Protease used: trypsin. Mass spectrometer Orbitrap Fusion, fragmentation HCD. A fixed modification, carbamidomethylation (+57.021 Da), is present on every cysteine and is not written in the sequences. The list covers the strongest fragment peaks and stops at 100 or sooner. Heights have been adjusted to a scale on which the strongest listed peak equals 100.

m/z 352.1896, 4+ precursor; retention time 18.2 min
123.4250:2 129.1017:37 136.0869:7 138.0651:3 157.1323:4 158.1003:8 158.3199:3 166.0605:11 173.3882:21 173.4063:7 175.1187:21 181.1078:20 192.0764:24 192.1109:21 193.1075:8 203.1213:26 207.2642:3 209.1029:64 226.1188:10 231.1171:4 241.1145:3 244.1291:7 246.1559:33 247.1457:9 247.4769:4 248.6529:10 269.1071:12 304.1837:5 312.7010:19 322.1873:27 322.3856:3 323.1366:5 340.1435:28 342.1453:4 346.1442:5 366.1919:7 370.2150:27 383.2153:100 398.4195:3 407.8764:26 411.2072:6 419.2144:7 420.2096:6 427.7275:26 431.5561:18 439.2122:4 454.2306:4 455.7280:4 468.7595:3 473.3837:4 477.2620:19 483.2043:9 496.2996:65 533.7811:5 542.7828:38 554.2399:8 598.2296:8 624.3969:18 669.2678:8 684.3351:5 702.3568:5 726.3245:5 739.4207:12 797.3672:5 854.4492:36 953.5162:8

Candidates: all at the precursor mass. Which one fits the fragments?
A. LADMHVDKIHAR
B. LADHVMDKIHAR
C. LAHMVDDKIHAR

Candidate C, LAHMVDDKIHAR.

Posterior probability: 99%
Assignments:
175.1187	y1
246.1559	y2
383.2153	y3
192.1109	y3^2
496.2996	y4
248.6529	y4^2
624.3969	y5
312.7010	y5^2
739.4207	y6
370.2150	y6^2
247.1457	y6^3
854.4492	y7
427.7275	y7^2
953.5162	y8
477.2620	y8^2
542.7828	y9^2
407.8764	y10^3
431.5561	y11^3
322.1873	b3
455.7280	b8^2
366.1919	y3-NH3
304.1837	y5-NH3^2
419.2144	y7-NH3^2
533.7811	y9-H2O^2
157.1323	a2
181.1078	int AH-CO
203.1213	int MV-CO
209.1029	int AH
231.1171	int MV
244.1291	int DK
269.1071	int HM
340.1435	int AHM
346.1442	int MVD
439.2122	int AHMV
483.2043	int HMVD